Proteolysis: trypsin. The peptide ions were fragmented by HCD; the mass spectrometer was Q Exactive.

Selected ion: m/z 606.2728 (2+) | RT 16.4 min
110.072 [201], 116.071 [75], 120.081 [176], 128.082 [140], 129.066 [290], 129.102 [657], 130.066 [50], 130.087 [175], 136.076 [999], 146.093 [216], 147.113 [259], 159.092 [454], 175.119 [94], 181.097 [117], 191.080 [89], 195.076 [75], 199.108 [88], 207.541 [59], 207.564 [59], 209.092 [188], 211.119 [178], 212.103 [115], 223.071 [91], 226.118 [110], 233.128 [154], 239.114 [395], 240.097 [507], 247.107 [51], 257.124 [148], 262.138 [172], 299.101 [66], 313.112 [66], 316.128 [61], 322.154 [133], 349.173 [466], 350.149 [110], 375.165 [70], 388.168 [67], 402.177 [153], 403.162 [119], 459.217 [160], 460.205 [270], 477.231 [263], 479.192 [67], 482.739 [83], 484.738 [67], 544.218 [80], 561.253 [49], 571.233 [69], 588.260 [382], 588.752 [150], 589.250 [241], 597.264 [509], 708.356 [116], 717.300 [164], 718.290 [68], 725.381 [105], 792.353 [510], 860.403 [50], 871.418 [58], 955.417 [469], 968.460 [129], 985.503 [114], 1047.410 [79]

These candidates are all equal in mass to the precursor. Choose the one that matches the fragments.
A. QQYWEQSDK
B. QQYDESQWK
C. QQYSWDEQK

Chosen: A (QQYWEQSDK). For the b and y ions, the match counts are 7 for A, 4 for B and 4 for C.

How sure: 0.99
Ions assigned: y1 at 147.11; y2 at 262.14; y3 at 349.17; y4 at 477.23; y6 at 792.35; y7 at 955.42; b2 at 257.12; y1-H2O at 129.10; y1-NH3 at 130.09; y4-H2O at 459.22; y4-NH3 at 460.21; y6-NH3++ at 388.17; b2-H2O at 239.11; b2-NH3 at 240.10; b3-H2O at 402.18; b3-NH3 at 403.16; b4-H2O at 588.26; b5-H2O at 717.30; b5-NH3 at 718.29; b8-H2O at 1047.41; parent-H2O++ at 597.26; int WE at 316.13; int YW-CO at 322.15; int YW at 350.15; int YWE at 479.19; imm(Y) at 136.08; imm(W) at 159.09